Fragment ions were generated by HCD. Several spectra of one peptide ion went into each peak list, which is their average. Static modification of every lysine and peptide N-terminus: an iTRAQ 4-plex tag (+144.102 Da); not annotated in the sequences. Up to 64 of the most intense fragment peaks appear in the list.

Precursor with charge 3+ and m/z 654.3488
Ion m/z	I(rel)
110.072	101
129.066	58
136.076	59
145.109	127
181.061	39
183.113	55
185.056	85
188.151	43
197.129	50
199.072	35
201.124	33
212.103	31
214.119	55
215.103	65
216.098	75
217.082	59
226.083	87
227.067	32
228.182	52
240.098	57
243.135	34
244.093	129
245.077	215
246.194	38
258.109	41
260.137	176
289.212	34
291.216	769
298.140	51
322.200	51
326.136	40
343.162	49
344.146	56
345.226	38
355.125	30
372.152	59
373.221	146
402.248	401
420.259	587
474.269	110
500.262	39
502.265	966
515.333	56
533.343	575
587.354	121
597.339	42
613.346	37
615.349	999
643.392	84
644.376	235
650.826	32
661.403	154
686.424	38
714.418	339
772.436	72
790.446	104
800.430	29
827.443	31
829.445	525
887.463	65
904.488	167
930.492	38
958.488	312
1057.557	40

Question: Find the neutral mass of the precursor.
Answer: M = (m/z − 1.00728) × 3 = 1960.025 Da.

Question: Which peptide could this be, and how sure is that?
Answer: DLELVDEVNEQLEK (prob. 0.99)

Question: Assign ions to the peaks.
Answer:
* 291.216 = y1
* 420.259 = y2
* 533.343 = y3
* 661.403 = y4
* 790.446 = y5
* 904.488 = y6
* 260.137 = b1
* 373.221 = b2
* 502.265 = b3
* 615.349 = b4
* 714.418 = b5
* 829.445 = b6
* 958.488 = b7
* 1057.557 = b8
* 402.248 = y2-H2O
* 515.333 = y3-H2O
* 643.392 = y4-H2O
* 644.376 = y4-NH3
* 322.200 = y4-H2O^2
* 772.436 = y5-H2O
* 887.463 = y6-NH3
* 597.339 = b4-H2O
* 345.226 = a2
* 474.269 = a3
* 587.354 = a4
* 686.424 = a5
* 930.492 = a7
* 214.119 = internal VN
* 215.103 = internal VD
* 216.098 = internal NE-CO
* 217.082 = internal DE-CO
* 226.083 = internal NE-H2O
* 227.067 = internal DE-H2O
* 240.098 = internal EQ-H2O
* 243.135 = internal LE
* 244.093 = internal NE
* 245.077 = internal DE
* 258.109 = internal EQ
* 326.136 = internal VDE-H2O
* 343.162 = internal EVN
* 344.146 = internal VDE
* 372.152 = internal NEQ
* 145.109 = cleaved tag

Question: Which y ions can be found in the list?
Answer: y1, y2, y3, y4, y5 and y6.

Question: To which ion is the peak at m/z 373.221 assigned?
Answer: m/z 373.221 represents b2, namely the first 2 residues (DL), charge 1+.

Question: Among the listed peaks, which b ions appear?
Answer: b1, b2, b3, b4, b5, b6, b7 and b8.